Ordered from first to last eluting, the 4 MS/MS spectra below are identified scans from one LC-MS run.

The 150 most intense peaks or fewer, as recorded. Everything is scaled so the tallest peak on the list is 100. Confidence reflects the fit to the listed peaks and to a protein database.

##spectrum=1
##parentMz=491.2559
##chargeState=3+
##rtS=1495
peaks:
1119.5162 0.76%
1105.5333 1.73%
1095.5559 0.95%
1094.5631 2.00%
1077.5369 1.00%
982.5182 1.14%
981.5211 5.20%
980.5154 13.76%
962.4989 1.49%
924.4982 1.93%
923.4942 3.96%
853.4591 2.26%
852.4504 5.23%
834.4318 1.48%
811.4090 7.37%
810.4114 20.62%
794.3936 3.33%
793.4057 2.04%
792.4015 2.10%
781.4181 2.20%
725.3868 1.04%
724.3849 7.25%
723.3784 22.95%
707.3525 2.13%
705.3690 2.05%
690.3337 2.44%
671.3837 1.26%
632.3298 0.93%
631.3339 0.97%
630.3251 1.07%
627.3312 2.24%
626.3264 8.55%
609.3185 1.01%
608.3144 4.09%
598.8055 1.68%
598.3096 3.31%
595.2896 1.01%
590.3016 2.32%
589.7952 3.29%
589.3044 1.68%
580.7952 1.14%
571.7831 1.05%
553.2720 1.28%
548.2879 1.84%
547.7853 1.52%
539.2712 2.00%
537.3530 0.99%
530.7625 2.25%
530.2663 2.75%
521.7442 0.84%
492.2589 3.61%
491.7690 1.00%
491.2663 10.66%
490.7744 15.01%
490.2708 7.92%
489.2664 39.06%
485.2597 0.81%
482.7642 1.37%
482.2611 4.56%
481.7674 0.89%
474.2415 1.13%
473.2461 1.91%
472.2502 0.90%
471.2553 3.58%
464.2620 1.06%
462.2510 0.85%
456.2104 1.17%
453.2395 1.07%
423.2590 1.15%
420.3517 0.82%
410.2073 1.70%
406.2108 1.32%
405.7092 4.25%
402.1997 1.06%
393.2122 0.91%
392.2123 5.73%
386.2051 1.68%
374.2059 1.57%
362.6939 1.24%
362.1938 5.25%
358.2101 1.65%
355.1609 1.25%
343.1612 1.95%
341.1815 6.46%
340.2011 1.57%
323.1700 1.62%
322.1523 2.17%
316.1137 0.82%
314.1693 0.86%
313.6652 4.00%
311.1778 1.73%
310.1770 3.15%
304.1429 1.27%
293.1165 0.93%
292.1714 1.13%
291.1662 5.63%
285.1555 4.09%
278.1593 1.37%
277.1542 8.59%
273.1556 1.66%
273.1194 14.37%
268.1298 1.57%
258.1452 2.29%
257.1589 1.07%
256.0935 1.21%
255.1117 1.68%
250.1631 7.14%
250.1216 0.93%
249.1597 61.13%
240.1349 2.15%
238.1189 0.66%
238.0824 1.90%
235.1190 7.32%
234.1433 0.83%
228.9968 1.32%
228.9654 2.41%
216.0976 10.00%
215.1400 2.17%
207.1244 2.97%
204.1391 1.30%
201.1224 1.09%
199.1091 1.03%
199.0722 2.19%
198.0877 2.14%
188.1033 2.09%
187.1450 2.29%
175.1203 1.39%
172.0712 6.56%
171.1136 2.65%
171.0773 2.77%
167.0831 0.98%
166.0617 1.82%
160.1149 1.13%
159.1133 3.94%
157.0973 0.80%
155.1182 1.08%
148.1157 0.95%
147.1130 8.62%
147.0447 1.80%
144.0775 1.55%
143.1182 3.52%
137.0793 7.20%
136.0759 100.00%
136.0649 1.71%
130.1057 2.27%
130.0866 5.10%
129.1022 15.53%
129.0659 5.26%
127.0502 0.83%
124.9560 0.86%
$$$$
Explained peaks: 147.1130 y1 +K, 234.1433 y2 +S, 291.1662 y3 +G, 392.2123 y4 +T, 489.2664 y5 +P, 626.3264 y6 +H, 313.6652 y6++, 723.3784 y7 +P, 362.1938 y7++, 810.4114 y8 +S, 405.7092 y8++, 923.4942 y9 +L, 462.2510 y9++, 980.5154 y10 +G, 1094.5631 y11 +N, 547.7853 y11++, 598.3096 y12++ +T, 277.1542 b2 +YL, 129.1022 y1-H2O, 130.0866 y1-NH3, 273.1556 y3-H2O, 374.2059 y4-H2O, 471.2553 y5-H2O, 608.3144 y6-H2O, 705.3690 y7-H2O, 792.4015 y8-H2O, 962.4989 y10-H2O, 1077.5369 y11-NH3, 539.2712 y11-NH3++, 589.3044 y12-H2O++, 589.7952 y12-NH3++, 249.1597 a2, 143.1182 int(GL-CO), 144.0775 int(NG-CO), 171.1136 int(GL), 172.0712 int(NG), 187.1450 int(LT-CO), 188.1033 int(TN-CO), 198.0877 int(TN-H2O), 199.1091 int(PT), 201.1224 int(LS), 207.1244 int(PH-CO), 215.1400 int(LT), 216.0976 int(TN), 235.1190 int(PH), 240.1349 int(GLS-H2O), 258.1452 int(GLS), 273.1194 int(TNG), 285.1555 int(NGL), 304.1429 int(SPH-H2O), 322.1523 int(SPH), 343.1612 int(PTGS), 386.2051 int(LTNG), 136.0759 immonium Y, 130.1057 y1-H2O isotope, 137.0793 immonium Y isotope, 148.1157 y1 isotope, 250.1631 a2 isotope, 278.1593 b2 isotope, 292.1714 y3 isotope, 314.1693 y6++ isotope, 362.6939 y7++ isotope, 393.2122 y4 isotope, 406.2108 y8++ isotope, 490.2708 y5 isotope, 548.2879 y11++ isotope, 590.3016 y12-NH3++ isotope, 598.8055 y12++ isotope, 609.3185 y6-H2O isotope, 627.3312 y6 isotope, 724.3849 y7 isotope, 725.3868 y7 2nd isotope, 793.4057 y8-H2O isotope, 811.4090 y8 isotope, 924.4982 y9 isotope, 981.5211 y10 isotope, 982.5182 y10 2nd isotope
Likeliest peptide: YLTNGLSPHPTGSK
Assignment confidence: 99%
Alternative assignments: -
Mass error: -0.6 ppm; Order not shown by the fragments: Y1-L2

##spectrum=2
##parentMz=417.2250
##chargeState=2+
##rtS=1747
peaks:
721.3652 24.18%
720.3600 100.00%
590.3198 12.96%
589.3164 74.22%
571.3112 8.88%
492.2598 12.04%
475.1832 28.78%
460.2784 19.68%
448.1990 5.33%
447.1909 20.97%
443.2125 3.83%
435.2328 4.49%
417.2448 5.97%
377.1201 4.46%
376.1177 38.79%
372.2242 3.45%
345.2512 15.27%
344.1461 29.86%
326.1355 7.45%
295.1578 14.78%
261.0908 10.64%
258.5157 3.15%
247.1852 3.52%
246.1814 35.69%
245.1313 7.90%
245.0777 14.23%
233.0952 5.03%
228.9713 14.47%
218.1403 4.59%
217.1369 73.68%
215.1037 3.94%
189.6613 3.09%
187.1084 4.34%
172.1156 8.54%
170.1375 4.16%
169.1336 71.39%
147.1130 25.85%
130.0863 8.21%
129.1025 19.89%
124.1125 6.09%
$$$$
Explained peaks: 147.1130 y1 +K, 246.1814 y2 +V, 345.2512 y3 +V, 460.2784 y4 +D, 589.3164 y5 +E, 295.1578 y5++, 720.3600 y6 +M, 245.1313 b2 +IM, 129.1025 y1-H2O, 130.0863 y1-NH3, 571.3112 y5-H2O, 217.1369 a2, 187.1084 int(DV-CO), 215.1037 int(DV), 233.0952 int(ME-CO), 245.0777 int(ED), 261.0908 int(ME), 326.1355 int(EDV-H2O), 344.1461 int(EDV), 376.1177 int(MED), 443.2125 int(EDVV), 475.1832 int(MEDV), 218.1403 a2 isotope, 247.1852 y2 isotope, 377.1201 int(MED) isotope, 590.3198 y5 isotope, 721.3652 y6 isotope
Likeliest peptide: IMEDVVK
Assignment confidence: 99%
Alternative assignments: -
Mass error: -1.2 ppm; Order not shown by the fragments: none

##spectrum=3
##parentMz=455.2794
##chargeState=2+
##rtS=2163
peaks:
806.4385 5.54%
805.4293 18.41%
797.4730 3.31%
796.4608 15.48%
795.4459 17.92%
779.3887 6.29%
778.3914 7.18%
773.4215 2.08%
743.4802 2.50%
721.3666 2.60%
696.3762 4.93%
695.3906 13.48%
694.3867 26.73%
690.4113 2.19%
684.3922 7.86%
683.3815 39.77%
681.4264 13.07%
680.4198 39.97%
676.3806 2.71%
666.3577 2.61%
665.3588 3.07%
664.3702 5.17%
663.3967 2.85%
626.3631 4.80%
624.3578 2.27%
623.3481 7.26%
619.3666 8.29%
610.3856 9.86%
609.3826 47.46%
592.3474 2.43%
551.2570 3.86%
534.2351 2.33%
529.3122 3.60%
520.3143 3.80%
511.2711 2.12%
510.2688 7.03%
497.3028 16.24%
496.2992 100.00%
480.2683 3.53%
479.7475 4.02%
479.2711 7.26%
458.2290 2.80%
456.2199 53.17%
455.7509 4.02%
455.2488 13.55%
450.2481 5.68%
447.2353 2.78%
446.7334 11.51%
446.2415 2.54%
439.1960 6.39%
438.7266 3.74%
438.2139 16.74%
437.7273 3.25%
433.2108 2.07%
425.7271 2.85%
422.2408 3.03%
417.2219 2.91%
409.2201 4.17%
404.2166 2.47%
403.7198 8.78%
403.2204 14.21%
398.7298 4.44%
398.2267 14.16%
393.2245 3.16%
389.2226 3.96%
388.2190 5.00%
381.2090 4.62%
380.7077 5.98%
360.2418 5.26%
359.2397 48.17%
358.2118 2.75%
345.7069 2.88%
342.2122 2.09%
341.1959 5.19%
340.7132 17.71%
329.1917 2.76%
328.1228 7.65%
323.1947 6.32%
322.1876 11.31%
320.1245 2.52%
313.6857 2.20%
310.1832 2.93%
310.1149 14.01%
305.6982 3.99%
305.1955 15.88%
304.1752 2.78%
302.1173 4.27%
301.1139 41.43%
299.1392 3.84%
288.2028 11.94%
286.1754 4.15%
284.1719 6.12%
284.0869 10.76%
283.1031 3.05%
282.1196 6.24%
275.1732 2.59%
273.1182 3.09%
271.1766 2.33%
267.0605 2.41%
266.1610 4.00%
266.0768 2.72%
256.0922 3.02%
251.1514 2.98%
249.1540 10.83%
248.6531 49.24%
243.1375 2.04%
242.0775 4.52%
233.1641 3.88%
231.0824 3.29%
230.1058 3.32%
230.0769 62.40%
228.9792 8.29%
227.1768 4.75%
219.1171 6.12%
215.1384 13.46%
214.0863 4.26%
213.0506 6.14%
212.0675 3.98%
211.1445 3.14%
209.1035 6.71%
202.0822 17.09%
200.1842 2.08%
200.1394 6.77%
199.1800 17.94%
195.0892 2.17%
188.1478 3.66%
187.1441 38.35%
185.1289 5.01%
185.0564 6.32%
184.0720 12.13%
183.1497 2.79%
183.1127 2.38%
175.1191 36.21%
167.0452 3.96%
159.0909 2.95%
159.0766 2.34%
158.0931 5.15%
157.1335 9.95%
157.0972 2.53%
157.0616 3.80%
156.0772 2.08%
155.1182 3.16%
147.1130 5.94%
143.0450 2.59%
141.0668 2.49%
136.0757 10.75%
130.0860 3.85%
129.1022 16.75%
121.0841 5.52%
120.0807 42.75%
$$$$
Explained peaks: 175.1191 y1 +R, 329.1917 y3 +GP, 529.3122 y5 +SL, 626.3631 y6 +P, 313.6857 y6++, 683.3815 y7 +G, 796.4608 y8 +L, 227.1768 b2 +IL, 158.0931 y1-NH3, 199.1800 a2, 200.1842 a2 isotope
Likeliest peptide: ILGPSLGPR
Assignment confidence: 90%
Alternative assignments: -
Mass error: -0.1 ppm; Order not shown by the fragments: S5-L6, G7-P8

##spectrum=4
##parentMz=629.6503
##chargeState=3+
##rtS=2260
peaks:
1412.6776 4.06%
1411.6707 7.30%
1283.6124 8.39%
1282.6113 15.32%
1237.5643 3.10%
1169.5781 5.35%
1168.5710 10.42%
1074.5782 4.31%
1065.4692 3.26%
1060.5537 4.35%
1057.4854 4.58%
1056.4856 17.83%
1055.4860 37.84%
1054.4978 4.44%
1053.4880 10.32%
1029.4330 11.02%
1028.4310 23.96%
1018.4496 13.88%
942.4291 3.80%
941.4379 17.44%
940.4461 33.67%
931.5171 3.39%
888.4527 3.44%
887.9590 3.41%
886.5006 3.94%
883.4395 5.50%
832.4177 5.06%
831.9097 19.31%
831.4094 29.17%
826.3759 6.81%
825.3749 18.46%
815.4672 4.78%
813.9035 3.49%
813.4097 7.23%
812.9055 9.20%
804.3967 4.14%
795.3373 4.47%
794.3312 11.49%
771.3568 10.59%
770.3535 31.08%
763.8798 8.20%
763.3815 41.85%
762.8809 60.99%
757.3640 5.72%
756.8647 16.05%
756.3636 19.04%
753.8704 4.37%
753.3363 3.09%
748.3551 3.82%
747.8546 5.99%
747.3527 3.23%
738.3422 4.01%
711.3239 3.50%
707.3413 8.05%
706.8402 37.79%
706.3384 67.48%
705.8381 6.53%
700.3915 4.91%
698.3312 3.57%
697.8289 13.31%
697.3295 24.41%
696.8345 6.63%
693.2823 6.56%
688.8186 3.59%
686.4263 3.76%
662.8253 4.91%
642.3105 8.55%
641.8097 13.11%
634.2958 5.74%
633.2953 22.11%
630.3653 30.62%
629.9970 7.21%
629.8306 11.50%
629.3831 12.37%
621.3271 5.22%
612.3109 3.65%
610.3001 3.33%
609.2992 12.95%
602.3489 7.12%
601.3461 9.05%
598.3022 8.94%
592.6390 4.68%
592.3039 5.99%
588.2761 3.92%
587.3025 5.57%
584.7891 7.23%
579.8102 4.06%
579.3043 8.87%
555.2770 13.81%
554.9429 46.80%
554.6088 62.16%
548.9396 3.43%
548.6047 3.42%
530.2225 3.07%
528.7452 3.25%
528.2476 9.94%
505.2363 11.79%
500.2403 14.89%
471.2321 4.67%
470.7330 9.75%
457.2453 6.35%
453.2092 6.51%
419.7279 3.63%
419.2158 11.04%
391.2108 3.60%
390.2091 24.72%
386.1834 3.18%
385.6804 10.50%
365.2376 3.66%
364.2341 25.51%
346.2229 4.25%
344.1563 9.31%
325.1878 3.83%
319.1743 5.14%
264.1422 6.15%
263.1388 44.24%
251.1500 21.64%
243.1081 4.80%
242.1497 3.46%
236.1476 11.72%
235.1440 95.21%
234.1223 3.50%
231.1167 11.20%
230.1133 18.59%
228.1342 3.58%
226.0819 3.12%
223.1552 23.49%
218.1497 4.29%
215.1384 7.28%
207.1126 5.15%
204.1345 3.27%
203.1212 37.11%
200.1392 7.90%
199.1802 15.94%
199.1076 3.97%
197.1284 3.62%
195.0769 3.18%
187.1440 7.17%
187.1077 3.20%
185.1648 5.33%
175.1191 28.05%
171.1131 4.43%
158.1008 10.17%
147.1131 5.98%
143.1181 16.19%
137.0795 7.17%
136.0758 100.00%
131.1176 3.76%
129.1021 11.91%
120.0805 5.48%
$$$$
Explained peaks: 175.1191 y1 +R, 319.1743 y3 +GS, 390.2091 y4 +A, 505.2363 y5 +D, 633.2953 y6 +Q, 770.3535 y7 +H, 385.6804 y7++, 883.4395 y8 +L, 470.7330 y9++ +G, 1055.4860 y10 +D, 528.2476 y10++, 1168.5710 y11 +I, 584.7891 y11++, 1282.6113 y12 +N, 641.8097 y12++, 705.8381 y13++ +Q, 756.3636 y14++ +T, 812.9055 y15++ +I, 263.1388 b2 +YV, 696.8345 y13-H2O++, 697.3295 y13-NH3++, 747.3527 y14-H2O++, 747.8546 y14-NH3++, 804.3967 b15-H2O++, 235.1440 a2, 143.1181 int(GL-CO), 171.1131 int(GL), 187.1440 int(IT-CO), 197.1284 int(IT-H2O), 200.1392 int(NI-CO), 215.1384 int(IT), 223.1552 int(LH-CO), 228.1342 int(NI), 230.1133 int(TQ), 243.1081 int(QN), 251.1500 int(LH), 344.1563 int(TQN), 136.0758 immonium Y, 137.0795 immonium Y isotope, 236.1476 a2 isotope, 264.1422 b2 isotope, 386.1834 y7++ isotope, 391.2108 y4 isotope, 471.2321 y9++ isotope, 528.7452 y10++ isotope, 634.2958 y6 isotope, 642.3105 y12++ isotope, 697.8289 y13-NH3++ isotope, 698.3312 y13-NH3++ 2nd isotope, 748.3551 y14-NH3++ isotope, 756.8647 y14++ isotope, 757.3640 y14++ 2nd isotope, 771.3568 y7 isotope, 813.4097 y15++ isotope, 1056.4856 y10 isotope, 1057.4854 y10 2nd isotope, 1169.5781 y11 isotope, 1283.6124 y12 isotope
Likeliest peptide: YVITQNIDGLHQDAGSR
Assignment confidence: 99%
Alternative assignments: -
Mass error: +0.4 ppm; Order not shown by the fragments: Y1-V2, G15-S16

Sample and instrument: Conditions of this sample: organism: Metallosphaera javensis; material: whole cells; treatment: none (host monoculture). Peptides were generated by digestion with trypsin. For these measurements the instrument was Orbitrap Exploris 480 and fragmentation was done by HCD.